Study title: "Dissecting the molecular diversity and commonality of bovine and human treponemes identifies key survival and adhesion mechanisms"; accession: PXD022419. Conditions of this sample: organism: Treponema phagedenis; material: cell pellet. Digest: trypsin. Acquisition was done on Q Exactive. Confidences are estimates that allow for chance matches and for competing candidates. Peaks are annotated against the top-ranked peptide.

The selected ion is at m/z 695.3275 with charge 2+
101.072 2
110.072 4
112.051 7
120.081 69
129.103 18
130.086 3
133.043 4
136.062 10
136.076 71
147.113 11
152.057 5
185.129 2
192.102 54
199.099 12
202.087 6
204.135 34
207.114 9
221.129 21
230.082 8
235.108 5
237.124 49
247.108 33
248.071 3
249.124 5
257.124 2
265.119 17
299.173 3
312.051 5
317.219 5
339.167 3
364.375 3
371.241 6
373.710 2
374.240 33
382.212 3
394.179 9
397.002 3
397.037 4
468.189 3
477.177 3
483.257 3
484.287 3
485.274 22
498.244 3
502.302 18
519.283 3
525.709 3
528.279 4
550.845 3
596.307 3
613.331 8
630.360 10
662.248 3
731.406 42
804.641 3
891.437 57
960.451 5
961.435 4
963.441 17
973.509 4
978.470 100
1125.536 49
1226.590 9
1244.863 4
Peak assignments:
m/z 147.113: y1 +K
m/z 204.135: y2 +G
m/z 317.219: y3 +L
m/z 374.240: y4 +G
m/z 502.302: y5 +Q
m/z 630.360: y6 +Q
m/z 731.406: y7 +T
m/z 891.437: y8 +C[+57.0215]
m/z 978.470: y9 +S
m/z 1125.536: y10 +F
m/z 1226.590: y11 +T
m/z 265.119: b2 +YT
m/z 129.103: y1-H2O
m/z 130.086: y1-NH3
m/z 485.274: y5-NH3
m/z 613.331: y6-NH3
m/z 960.451: y9-H2O
m/z 961.435: y9-NH3
m/z 247.108: b2-H2O
m/z 394.179: b3-H2O
m/z 237.124: a2
m/z 207.114: internal FS-CO
m/z 221.129: internal TF-CO
m/z 235.108: internal FS
m/z 248.071: internal SC[+57.0215]
m/z 249.124: internal TF
m/z 257.124: internal QQ
m/z 299.173: internal QGL
m/z 477.177: internal SC[+57.0215]TQ
m/z 101.072: Imm-Q
m/z 120.081: Imm-F
m/z 133.043: Imm-C(cam)
m/z 136.076: Imm-Y
Candidate sequences:
1. YTFSC[+57.0215]TQQGLGK | near certain
Modifications: carbamidomethylation on C5
Calculated monoisotopic mass: 1388.6395 Da
Matched intensity: 79%
Bonds covered: 11 of 11
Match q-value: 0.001
Specificity: one end was not made by the enzyme
Order not fixed by the main ion series: none